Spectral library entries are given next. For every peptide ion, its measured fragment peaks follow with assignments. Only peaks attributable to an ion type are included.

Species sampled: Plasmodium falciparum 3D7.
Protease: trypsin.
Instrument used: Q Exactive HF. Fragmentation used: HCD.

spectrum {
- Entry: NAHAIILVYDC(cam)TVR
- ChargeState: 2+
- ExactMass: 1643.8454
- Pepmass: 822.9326
1322.706: 69 <y_11>;
1251.674: 81 <y_10>;
1138.590: 100 <y_9>;
1025.508: 85 <y_8>;
912.423: 56 <y_7>;
813.349: 34 <y_6>;
620.350: 20 <b_6>;
535.263: 51 <y_4>;
507.266: 42 <b_5>;
435.270: 14 <internal-HAII>;
394.182: 88 <b_4>;
323.145: 69 <b_3>;
322.186: 20 <internal-HAI>;
305.135: 42 <b_3-H2O>;
209.103: 52 <internal-AH>;
201.123: 12 <internal-TV>;
181.109: 12 <internal-AH-CO>;
175.119: 34 <y_1>;
136.075: 42 <immonium Y>
}
Estimated confidence: 99%

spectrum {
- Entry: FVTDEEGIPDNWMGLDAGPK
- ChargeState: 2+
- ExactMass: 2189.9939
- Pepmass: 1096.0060
1470.703: 9 <y_14>;
1300.598: 100 <y_12>;
1283.578: 6 <y_12-NH3>;
1282.586: 4 <y_12-H2O>;
1088.527: 12 <y_10>;
974.478: 6 <y_9>;
788.398: 11 <y_8>;
778.327: 7 <b_7>;
760.310: 4 <b_7-H2O>;
657.357: 22 <y_7>;
487.250: 14 <y_5>;
475.167: 6 <internal-TDEE>;
431.139: 6 <internal-DEEG>;
383.194: 4 <internal-GIPD>;
374.118: 4 <internal-DEE>;
372.223: 21 <y_4>;
346.124: 9 <internal-TDE>;
327.129: 4 <internal-PDN>;
316.114: 5 <internal-EEG>;
301.186: 7 <y_3>;
247.144: 10 <b_2>;
245.076: 7 <internal-DE>;
244.165: 5 <y_2>;
219.149: 15 <a_2>;
217.081: 7 <internal-TD>
}
Estimated confidence: 99%

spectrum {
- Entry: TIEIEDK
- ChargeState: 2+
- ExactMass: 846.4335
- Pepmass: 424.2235
633.308: 14 <y_5>;
615.300: 7 <y_5-H2O>;
504.268: 7 <y_4>;
391.182: 8 <y_3>;
373.171: 13 <y_3-H2O>;
262.139: 21 <y_2>;
245.076: 2 <internal-ED>;
244.131: 2 <y_2-H2O>;
243.134: 7 <internal-IE>;
225.123: 4 <internal-IE-H2O>;
215.139: 21 <b_2>;
197.129: 8 <b_2-H2O>;
187.144: 100 <a_2>;
147.113: 13 <y_1>;
130.086: 7 <y_1-NH3>;
129.102: 15 <y_1-H2O>;
102.055: 7 <immonium E>;
86.097: 33 <immonium L/I>;
84.081: 13 <immonium K-NH3>;
84.045: 6 <immonium E-H2O>;
74.061: 9 <a_1>
}
Estimated confidence: 99%

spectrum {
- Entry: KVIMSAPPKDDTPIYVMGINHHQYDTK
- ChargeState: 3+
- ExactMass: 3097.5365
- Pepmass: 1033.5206
1815.893: 41 <y_15>;
1605.731: 44 <y_13>;
1442.680: 44 <y_12>;
1343.617: 87 <y_11>;
1326.588: 21 <y_11-NH3>;
1283.672: 21 <b_12>;
1235.101: 100 <y_21^2>;
1226.596: 43 <y_21-NH3^2>;
1226.100: 24 <y_21-H2O^2>;
1212.576: 80 <y_10>;
1195.544: 26 <y_10-NH3>;
1042.473: 43 <y_8>;
1027.511: 44 <p-H2O^3>;
928.424: 30 <y_7>;
908.446: 18 <y_15^2>;
791.368: 69 <y_6>;
654.309: 82 <y_5>;
636.301: 24 <y_5-H2O>;
630.365: 89 <b_6>;
612.353: 21 <b_6-H2O>;
602.371: 26 <a_6>;
553.263: 32 <internal-PPKDD>;
526.250: 28 <y_4>;
472.293: 21 <b_4>;
403.199: 19 <internal-IMSA>;
341.254: 34 <b_3>;
323.207: 31 <internal-PPK>;
248.160: 78 <y_2>;
228.170: 18 <b_2>
}
Estimated confidence: 99%

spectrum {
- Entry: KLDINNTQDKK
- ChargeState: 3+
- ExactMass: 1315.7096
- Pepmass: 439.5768
847.419: 8 <y_7>;
681.359: 7 <b_6-NH3>;
619.338: 10 <y_5>;
584.340: 8 <b_5>;
567.314: 14 <b_5-NH3>;
518.294: 10 <y_4>;
501.268: 13 <y_4-NH3>;
500.283: 6 <y_4-H2O>;
470.297: 10 <b_4>;
442.300: 7 <a_4>;
390.234: 11 <y_3>;
357.213: 13 <b_3>;
340.187: 12 <b_3-NH3>;
275.208: 26 <y_2>;
230.115: 8 <internal-TQ>;
229.118: 12 <internal-LD>;
201.124: 34 <internal-LD-CO>;
147.113: 29 <y_1>;
138.108: 7 <y_2^2>;
130.087: 22 <y_1-NH3>;
129.595: 14 <y_2-NH3^2>;
129.103: 100 <y_1-H2O>;
101.108: 8 <a_1>;
101.071: 9 <immonium Q>
}
Estimated confidence: 99%

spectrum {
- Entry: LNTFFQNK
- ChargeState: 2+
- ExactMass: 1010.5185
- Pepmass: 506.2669
898.442: 5 <y_7>;
784.399: 9 <y_6>;
683.357: 9 <y_5>;
536.285: 20 <y_4>;
389.215: 7 <y_3>;
372.188: 13 <y_3-NH3>;
371.204: 9 <y_3-H2O>;
363.168: 8 <internal-NTF>;
276.135: 11 <internal-FQ>;
261.156: 22 <y_2>;
249.124: 9 <internal-TF>;
228.135: 20 <b_2>;
221.129: 15 <internal-TF-CO>;
211.108: 14 <b_2-NH3>;
200.139: 6 <a_2>;
147.113: 13 <y_1>;
130.087: 8 <y_1-NH3>;
129.103: 29 <y_1-H2O>;
120.081: 31 <immonium F>;
101.072: 7 <immonium Q>;
87.056: 7 <immonium N>;
86.097: 100 <immonium L/I>;
84.081: 16 <immonium K-NH3>;
84.045: 10 <immonium Q-NH3>;
74.061: 11 <immonium T>
}
Estimated confidence: 99%